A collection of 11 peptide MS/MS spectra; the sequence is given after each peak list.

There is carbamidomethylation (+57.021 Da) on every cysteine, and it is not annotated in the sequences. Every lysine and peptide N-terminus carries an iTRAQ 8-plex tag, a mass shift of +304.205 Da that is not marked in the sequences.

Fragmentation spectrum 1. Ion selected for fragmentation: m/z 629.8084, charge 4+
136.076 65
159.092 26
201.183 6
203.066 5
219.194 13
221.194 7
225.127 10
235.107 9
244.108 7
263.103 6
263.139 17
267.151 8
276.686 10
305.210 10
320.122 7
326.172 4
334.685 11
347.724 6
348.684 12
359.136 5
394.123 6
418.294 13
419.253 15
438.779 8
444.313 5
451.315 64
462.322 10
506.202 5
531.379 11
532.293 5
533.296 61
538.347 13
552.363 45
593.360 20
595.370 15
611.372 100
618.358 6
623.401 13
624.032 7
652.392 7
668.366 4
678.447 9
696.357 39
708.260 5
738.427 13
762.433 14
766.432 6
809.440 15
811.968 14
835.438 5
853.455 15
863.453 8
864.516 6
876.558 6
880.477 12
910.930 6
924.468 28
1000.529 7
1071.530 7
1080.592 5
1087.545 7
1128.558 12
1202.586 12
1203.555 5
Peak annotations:
y1: 451.315
y2: 552.363
y2++: 276.686
y3: 623.401
y4: 738.427
y5: 853.455
y6: 1000.529
y7: 1087.545
y8: 1202.586
y13++: 910.930
b1: 419.253
b2: 533.296
b3: 696.357
b4: 809.440
b5: 924.468
b6: 1071.530
b7: 1128.558
y5-H2O: 835.438
a3: 668.366
int(DS): 203.066
int(SF): 235.107
int(GW): 244.108
int(DF): 263.103
int(DFG): 320.122
int(GWD): 359.136
int(DFGW): 506.202
Imm-Y: 136.076
Imm-W: 159.092
tag ion: 305.210
Top candidate: NNYIDFGWDSFDDATK
Reliability: near certain
Calculated mass: 2515.2117 Da
Explained intensity: 56%
Protein match: Protein fucoxanthin chlorophyll a/c protein (Lhcf9, B7G955)
Neutral mass: 2515.204 Da

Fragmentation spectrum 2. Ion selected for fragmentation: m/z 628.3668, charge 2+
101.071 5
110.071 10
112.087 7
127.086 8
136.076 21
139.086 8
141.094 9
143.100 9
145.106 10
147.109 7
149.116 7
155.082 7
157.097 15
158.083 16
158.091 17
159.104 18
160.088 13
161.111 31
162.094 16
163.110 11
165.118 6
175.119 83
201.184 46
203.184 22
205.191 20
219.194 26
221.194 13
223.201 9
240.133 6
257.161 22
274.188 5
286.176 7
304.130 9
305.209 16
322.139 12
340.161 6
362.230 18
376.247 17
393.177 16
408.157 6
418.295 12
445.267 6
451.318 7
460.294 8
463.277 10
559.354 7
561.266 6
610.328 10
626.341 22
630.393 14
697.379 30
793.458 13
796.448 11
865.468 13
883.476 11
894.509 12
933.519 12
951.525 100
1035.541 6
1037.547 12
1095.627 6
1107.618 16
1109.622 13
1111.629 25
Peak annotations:
y1: 175.119
y2: 274.188
y4: 460.294
y5: 559.354
y6: 630.393
y7: 793.458
y8: 894.509
b1: 362.230
b2: 463.277
b3: 626.341
b4: 697.379
b5: 796.448
b6: 883.476
y1-NH3: 158.091
y2-NH3: 257.161
b2-H2O: 445.267
b6-H2O: 865.468
int(VSV): 286.176
Imm-R-NH3: 112.087
Imm-Y: 136.076
tag ion: 305.209
Top candidate: GTYAVSVVR
Reliability: near certain
Calculated mass: 1254.7239 Da
Explained intensity: 36%
Protein match: Rhodanese domain-containing protein (PTTT1_LOCUS30798, A0A8J9SZ64)
Neutral mass: 1254.719 Da

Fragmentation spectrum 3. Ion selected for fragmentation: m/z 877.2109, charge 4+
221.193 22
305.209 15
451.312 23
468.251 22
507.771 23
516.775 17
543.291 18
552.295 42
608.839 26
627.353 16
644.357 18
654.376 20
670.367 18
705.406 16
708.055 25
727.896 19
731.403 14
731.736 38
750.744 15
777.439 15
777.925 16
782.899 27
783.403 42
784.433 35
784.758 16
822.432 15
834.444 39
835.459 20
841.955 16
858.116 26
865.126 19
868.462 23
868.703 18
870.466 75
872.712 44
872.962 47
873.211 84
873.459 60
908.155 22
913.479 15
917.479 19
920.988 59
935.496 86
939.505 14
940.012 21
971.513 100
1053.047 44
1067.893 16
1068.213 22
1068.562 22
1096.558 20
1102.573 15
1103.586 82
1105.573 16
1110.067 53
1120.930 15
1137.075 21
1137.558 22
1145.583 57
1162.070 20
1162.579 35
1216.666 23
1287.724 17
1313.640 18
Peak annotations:
y1: 451.312
y10++: 654.376
y11++: 727.896
y12++: 777.439
y13++: 841.955
y14++: 870.466
y15++: 920.988
y16++: 971.513
y17++: 1053.047
y18++: 1110.067
y19++: 1145.583
b4: 705.406
b5: 834.444
b6: 935.496
b8: 1103.586
b9: 1216.666
b10: 1287.724
y19-NH3++: 1137.075
b6-H2O: 917.479
precursor-H2O++++: 872.712
precursor-NH3++++: 872.962
tag ion: 305.209
precursor-NH3++++ 13C: 873.211
precursor-NH3++++ 13C2: 873.459
Top candidate: DVSVETPAIANYTTGEVM[Oxidation]GVSSDRLAAK
Reliability: near certain
Calculated mass: 3504.8231 Da
Explained intensity: 55%
Protein match: acetyl-CoA C-acyltransferase (PTTT1_LOCUS8188, A0A8J9SFU2)
Neutral mass: 3504.814 Da

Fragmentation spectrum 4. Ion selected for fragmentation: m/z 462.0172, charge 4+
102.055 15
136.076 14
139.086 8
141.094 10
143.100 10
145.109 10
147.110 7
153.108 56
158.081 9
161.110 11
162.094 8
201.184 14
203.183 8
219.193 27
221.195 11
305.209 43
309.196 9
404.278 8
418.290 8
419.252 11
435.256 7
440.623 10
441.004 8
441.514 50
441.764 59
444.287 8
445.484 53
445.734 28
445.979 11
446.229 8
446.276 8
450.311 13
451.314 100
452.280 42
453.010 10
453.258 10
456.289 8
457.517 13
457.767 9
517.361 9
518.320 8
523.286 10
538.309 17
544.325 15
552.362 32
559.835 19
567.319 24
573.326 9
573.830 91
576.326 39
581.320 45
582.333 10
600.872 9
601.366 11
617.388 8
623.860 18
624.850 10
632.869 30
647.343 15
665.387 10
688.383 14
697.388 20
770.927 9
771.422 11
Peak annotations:
y1: 451.314
y2: 552.362
y8++: 576.326
y9++: 632.869
y10++: 697.388
b1: 452.280
b2: 581.320
b7++: 538.309
b8++: 573.830
b9++: 647.343
y8-CH4SO++: 544.325
y8-H2O++: 567.319
y9-CH4SO++: 600.872
y9-H2O++: 623.860
y10-CH4SO++: 665.387
y10-H2O++: 688.383
precursor-H2O++++: 457.517
Imm-E: 102.055
tag ion: 305.209
precursor-H2O++++ 13C: 457.767
Top candidate: FELGRPAAM[Oxidation]TK
Reliability: near certain
Calculated mass: 1844.0440 Da
Explained intensity: 48%
Protein match: 40S ribosomal protein S8 (PTTT1_LOCUS1845, A0A8J9SD94)
Neutral mass: 1844.040 Da

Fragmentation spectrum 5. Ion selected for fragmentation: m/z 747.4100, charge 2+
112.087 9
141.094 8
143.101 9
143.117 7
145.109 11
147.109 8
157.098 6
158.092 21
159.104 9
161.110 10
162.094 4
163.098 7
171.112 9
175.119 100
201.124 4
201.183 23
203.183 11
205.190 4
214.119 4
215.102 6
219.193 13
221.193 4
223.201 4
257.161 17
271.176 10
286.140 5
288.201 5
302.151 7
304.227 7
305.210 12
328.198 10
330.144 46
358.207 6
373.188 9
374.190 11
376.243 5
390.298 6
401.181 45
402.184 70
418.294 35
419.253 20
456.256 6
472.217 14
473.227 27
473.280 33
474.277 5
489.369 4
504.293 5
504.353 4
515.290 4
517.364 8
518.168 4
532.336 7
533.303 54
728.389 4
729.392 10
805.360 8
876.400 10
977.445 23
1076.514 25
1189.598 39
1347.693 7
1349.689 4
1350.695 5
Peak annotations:
y1: 175.119
y2: 288.201
y4: 473.280
y7: 805.360
y8: 876.400
y9: 977.445
y10: 1076.514
b1: 418.294
b2: 517.364
y1-NH3: 158.092
y2-NH3: 271.176
y4-NH3: 456.256
y5-NH3++: 286.140
b9-NH3: 1189.598
a1: 390.298
a2: 489.369
Imm-R-NH3: 112.087
tag ion: 305.210
Top candidate: LVTAGCDNAIR
Reliability: near certain
Calculated mass: 1492.7975 Da
Explained intensity: 39%
Protein match: Uncharacterized protein (Sec13, B7FQT0)
Neutral mass: 1492.805 Da

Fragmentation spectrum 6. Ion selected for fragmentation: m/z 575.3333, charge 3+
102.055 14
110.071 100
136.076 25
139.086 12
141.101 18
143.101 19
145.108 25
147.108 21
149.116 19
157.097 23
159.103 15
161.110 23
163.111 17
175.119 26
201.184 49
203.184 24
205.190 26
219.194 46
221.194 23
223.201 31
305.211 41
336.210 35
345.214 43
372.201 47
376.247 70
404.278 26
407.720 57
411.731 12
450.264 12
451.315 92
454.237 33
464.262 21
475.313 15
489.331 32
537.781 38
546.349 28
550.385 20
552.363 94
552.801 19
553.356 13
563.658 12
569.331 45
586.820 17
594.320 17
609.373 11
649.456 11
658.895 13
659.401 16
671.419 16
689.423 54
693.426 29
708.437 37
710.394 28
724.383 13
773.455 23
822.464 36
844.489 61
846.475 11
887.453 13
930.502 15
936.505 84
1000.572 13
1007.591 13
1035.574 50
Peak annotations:
y1: 451.315
y2: 552.363
y3: 689.423
y3++: 345.214
b1: 376.247
b2: 489.331
b3: 546.349
b4: 693.426
b5: 822.464
b6: 936.505
b7: 1035.574
b8++: 586.820
y3-H2O: 671.419
y3-H2O++: 336.210
precursor-H2O+++: 569.331
Imm-E: 102.055
Imm-H: 110.071
tag ion: 305.211
Top candidate: ALGFENVHTK
Reliability: near certain
Calculated mass: 1722.9878 Da
Explained intensity: 45%
Protein match: Branched-chain amino acid aminotransferase (PHATRDRAFT_50806, B7FUI1)
Neutral mass: 1722.978 Da

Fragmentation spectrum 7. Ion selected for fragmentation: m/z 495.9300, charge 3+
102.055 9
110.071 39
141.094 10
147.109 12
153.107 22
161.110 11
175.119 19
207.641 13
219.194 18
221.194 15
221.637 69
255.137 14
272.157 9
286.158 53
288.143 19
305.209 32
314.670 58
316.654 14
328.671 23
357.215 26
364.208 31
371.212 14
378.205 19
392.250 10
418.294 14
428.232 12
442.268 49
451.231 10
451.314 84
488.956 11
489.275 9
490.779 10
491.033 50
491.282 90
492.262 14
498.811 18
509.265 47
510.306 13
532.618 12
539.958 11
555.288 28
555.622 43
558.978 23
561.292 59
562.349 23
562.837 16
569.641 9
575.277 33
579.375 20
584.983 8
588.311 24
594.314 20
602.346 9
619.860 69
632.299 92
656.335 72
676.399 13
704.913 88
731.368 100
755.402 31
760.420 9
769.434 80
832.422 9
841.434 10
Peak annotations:
y1: 175.119
y5: 575.277
y5++: 288.143
y6: 632.299
y6++: 316.654
y7: 731.368
b2: 509.265
b3: 656.335
b4: 755.402
Imm-E: 102.055
Top candidate: GM[Oxidation]FVVGPESSR
Reliability: near certain
Calculated mass: 1484.7600 Da
Explained intensity: 23%
Protein match: 5-oxoprolinase (PTTT1_LOCUS31126, A0A8J9SC64)
Neutral mass: 1484.768 Da

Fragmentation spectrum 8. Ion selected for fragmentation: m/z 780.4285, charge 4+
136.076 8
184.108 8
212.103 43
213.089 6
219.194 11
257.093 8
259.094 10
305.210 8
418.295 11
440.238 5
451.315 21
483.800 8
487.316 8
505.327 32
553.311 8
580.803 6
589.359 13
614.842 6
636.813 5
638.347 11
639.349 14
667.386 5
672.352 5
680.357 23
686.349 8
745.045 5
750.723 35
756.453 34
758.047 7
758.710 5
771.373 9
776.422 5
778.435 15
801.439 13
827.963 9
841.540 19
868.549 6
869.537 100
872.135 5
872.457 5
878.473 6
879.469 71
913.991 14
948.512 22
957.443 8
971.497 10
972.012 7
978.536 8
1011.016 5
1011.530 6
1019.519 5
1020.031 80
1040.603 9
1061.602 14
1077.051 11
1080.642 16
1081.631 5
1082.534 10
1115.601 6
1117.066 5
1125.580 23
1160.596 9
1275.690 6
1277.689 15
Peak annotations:
y1: 451.315
y3: 667.386
y5: 879.469
y5++: 440.238
y6: 978.536
y7: 1115.601
y8++: 614.842
y9++: 672.352
y11++: 778.435
y12++: 827.963
y14++: 913.991
y15++: 971.497
y16++: 1020.031
y16+++: 680.357
y17++: 1077.051
y18++: 1125.580
y18+++: 750.723
y22+++: 872.135
b1: 418.295
b2: 505.327
b5: 756.453
b6: 869.537
b8: 1080.642
y16-H2O++: 1011.016
y16-NH3++: 1011.530
y18-NH3++: 1117.066
b2-H2O: 487.316
b10-NH3: 1275.690
a6: 841.540
int(PN-CO): 184.108
int(PN): 212.103
tag ion: 305.210
Top candidate: LSPPGLPNPDGDVLVDLHVPDESK
Reliability: near certain
Calculated mass: 3117.6808 Da
Explained intensity: 70%
Protein match: Uncharacterized protein (PHATRDRAFT_19901, B7FXQ3)
Neutral mass: 3117.685 Da

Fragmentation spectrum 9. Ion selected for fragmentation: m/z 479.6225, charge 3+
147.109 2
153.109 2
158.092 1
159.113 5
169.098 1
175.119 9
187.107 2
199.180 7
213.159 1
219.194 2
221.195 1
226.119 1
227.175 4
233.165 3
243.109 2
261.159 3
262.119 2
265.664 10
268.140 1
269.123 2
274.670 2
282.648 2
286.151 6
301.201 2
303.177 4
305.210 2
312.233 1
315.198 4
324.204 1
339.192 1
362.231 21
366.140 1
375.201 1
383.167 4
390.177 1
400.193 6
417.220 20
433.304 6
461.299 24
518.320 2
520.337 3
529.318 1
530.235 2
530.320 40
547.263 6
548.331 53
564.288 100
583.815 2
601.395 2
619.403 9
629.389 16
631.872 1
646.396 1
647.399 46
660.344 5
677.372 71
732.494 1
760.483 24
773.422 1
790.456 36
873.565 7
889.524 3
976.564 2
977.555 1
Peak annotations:
y1: 175.119
y2: 303.177
y3: 417.220
y4: 564.288
y4++: 282.648
y5: 677.372
y5++: 339.192
y6: 790.456
y7: 889.524
y8: 976.564
b1: 362.231
b2: 461.299
b3: 548.331
b4: 647.399
b5: 760.483
b6: 873.565
y1-NH3: 158.092
y2-NH3: 286.151
y3-NH3: 400.193
y4-NH3: 547.263
y5-NH3: 660.344
y6-NH3: 773.422
y9-H2O++: 529.318
b3-H2O: 530.320
b4-H2O: 629.389
a2: 433.304
a3: 520.337
a4: 619.403
a5: 732.494
int(VS-CO): 159.113
int(VS-H2O): 169.098
int(VS): 187.107
int(LL-CO): 199.180
int(VL): 213.159
int(LL): 227.175
int(LF-CO): 233.165
int(NQ): 243.109
int(LF): 261.159
int(FN): 262.119
int(LFN): 375.201
int(FNQ): 390.177
tag ion: 305.210
Top candidate: GVSVLLFNQR
Reliability: near certain
Calculated mass: 1435.8454 Da
Explained intensity: 92%
Protein match: RNA helicase (PHATRDRAFT_27821, B7G0R3)
Neutral mass: 1435.846 Da

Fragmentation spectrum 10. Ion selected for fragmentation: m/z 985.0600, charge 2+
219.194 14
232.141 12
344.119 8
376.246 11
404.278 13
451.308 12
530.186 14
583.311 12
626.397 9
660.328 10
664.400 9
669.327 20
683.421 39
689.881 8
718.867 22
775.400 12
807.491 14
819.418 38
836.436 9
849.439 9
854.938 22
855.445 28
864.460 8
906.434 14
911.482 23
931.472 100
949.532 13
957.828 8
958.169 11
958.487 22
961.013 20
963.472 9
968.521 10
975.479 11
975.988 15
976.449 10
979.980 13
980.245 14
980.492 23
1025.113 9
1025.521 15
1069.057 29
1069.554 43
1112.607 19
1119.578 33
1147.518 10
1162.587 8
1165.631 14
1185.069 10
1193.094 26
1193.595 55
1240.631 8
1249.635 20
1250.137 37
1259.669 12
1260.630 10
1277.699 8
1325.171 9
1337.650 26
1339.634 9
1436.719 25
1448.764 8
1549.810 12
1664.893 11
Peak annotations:
y1: 451.308
y5: 807.491
y9: 1165.631
y9++: 583.311
b1: 376.246
b8: 1162.587
Top candidate: AWIEAATDGLDAK
Reliability: very likely
Calculated mass: 1968.0778 Da
Explained intensity: 6%
Protein match: Alanine--tRNA ligase (PHATRDRAFT_47999, B7G5M3)
Neutral mass: 1968.105 Da

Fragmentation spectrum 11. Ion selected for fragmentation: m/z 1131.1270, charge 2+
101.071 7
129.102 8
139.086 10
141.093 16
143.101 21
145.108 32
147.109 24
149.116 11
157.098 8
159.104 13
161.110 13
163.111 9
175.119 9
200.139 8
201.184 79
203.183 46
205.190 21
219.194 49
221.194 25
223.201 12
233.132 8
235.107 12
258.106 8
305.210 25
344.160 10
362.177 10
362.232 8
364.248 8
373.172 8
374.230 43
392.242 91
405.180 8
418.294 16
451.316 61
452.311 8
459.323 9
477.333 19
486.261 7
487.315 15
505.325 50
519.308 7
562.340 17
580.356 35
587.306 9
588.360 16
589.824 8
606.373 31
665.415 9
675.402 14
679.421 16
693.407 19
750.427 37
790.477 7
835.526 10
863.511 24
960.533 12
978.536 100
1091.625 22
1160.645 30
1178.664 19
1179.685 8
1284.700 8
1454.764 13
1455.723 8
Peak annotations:
y1: 451.316
y2: 580.356
y3: 679.421
b1: 392.242
b2: 505.325
b3: 606.373
b4: 693.407
b5: 750.427
b6: 863.511
b7: 978.536
b8: 1091.625
b9: 1178.664
b11: 1454.764
y2-H2O: 562.340
b2-H2O: 487.315
b3-H2O: 588.360
b4-H2O: 675.402
b7-H2O: 960.533
b9-H2O: 1160.645
a1: 364.248
a2: 477.333
a4: 665.415
int(SF): 235.107
int(EQ): 258.106
int(SGLD): 373.172
Imm-Q: 101.071
tag ion: 305.210
Top candidate: SLTSGLDLSFEQVEK
Reliability: near certain
Calculated mass: 2260.2412 Da
Explained intensity: 54%
Protein match: eIF3a PCI domain-containing protein (PTTT1_LOCUS14259, A0A8J9S3E1)
Neutral mass: 2260.239 Da

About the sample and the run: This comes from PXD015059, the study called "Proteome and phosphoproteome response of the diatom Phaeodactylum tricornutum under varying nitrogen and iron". Organism(s): Phaeodactylum tricornutum. Cleaved with trypsin. Tandem mass spectra were obtained on LTQ Orbitrap Velos.